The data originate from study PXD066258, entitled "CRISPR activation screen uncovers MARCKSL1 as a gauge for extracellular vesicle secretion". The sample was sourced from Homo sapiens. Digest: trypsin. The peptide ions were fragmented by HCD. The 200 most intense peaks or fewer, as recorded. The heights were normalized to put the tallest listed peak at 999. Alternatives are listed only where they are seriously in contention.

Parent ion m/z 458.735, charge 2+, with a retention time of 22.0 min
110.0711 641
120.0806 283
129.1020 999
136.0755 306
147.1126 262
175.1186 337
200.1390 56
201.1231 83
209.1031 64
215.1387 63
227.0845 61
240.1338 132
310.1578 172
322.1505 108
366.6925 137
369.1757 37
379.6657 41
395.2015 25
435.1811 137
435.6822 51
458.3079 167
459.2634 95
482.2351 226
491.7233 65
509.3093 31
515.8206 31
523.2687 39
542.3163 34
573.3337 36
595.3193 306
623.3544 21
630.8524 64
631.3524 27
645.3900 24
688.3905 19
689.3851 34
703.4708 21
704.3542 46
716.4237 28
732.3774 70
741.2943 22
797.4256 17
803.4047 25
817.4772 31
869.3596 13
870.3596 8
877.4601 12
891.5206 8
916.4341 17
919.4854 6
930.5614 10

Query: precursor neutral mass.
It is 915.455 Da, since (m/z − 1.00728) × 2 gives that value.

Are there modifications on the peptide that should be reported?
The answer is yes: acetylation on the N-terminus.

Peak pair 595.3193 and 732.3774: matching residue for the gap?
The gap equals 137.0581 and corresponds to histidine (H), which has a residue mass of 137.0589.

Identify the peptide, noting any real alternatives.
[Acetyl]-AAHLSYGR
Assignment confidence: 0.99

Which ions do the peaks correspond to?
y1	175.1186
y3	395.2015
y4	482.2351
y5	595.3193
y6	732.3774
y6^2	366.6925
b3	322.1505
int. LS	201.1231
int. AH	209.1031
immonium H	110.0711
immonium Y	136.0755

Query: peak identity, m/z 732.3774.
Ion y6 is the peak at m/z 732.3774: the last 6 residues (HLSYGR), charge 1+.

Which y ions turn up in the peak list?
y1, y3, y4, y5 and y6.

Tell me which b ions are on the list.
b3.